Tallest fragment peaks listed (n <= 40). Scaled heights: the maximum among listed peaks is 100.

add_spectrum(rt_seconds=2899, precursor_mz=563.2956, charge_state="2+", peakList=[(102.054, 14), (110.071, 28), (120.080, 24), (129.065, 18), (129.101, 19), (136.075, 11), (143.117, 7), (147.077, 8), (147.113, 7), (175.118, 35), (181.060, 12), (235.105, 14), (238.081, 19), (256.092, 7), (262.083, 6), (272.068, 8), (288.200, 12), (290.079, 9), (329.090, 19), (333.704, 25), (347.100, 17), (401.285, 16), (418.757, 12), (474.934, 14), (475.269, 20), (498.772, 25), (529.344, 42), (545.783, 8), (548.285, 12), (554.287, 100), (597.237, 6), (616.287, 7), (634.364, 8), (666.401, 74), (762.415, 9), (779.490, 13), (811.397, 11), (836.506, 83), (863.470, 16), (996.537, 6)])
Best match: [Acetyl]-SC[Carbamidomethyl]GLHQLLR
Match confidence: secure, 99%
PTMs: acetylation on the N-terminus and carbamidomethylation on C2 | Molecular formula: C47H80N16O14S | Mass error: +0.5 ppm | Neutral mass: 1124.577 Da | Residues whose order the peaks leave open: none
Assigned peaks: 175.118 (y1) | 288.200 (y2) | 401.285 (y3) | 529.344 (y4) | 666.401 (y5) | 333.704 (y5++) | 779.490 (y6) | 836.506 (y7) | 418.757 (y7++) | 996.537 (y8) | 498.772 (y8++) | 290.079 (b2) | 347.100 (b3) | 597.237 (b5) | 272.068 (b2-H2O) | 329.090 (b3-H2O) | 102.054 (a1) | 262.083 (a2) | 554.287 (precursor-H2O++) | 110.071 (immonium H)

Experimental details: The specimen is from Homo sapiens. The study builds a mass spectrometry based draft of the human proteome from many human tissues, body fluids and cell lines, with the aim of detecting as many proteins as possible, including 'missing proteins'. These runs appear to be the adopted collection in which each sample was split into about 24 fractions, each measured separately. Digested with trypsin. Fragmentation by HCD.